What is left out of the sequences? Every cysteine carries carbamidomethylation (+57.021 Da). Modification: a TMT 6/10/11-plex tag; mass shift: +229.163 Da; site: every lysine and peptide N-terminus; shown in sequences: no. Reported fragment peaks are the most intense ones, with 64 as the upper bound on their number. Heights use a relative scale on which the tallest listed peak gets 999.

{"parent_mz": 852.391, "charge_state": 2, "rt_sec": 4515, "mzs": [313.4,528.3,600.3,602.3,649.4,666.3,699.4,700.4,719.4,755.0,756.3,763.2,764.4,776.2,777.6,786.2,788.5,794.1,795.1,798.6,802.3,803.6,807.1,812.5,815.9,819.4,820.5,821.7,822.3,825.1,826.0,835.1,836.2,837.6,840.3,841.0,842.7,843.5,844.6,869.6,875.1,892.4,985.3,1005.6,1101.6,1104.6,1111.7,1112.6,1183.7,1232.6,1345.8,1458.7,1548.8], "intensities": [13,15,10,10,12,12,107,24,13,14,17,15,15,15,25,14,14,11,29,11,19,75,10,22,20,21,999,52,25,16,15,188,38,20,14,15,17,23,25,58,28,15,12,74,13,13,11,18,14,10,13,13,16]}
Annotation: 820.5: b_5, 843.5: precursor-H2O²⁺
Peptide: EIMCGYEAAQM(ox)R
Reliability: high, 95%
Share of listed intensity explained: 44% | Cleavages seen: 1 of 11 | Protein match: Actin-related protein 2 (PAPYR_10373, A0ABQ8U604) | Protein positions: 68-79 | Precursor neutral mass: 1702.767 Da

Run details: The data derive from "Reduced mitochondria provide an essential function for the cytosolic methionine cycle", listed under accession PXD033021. Organism(s): Paratrimastix pyriformis. Experimental condition: material: cells; tmt channels: differential centrifugation subcellular fractions (LOPIT). Cleavage enzyme: trypsin. Instrument = Orbitrap Fusion; fragmentation = CID. Fragment tolerance: 0.5 m/z.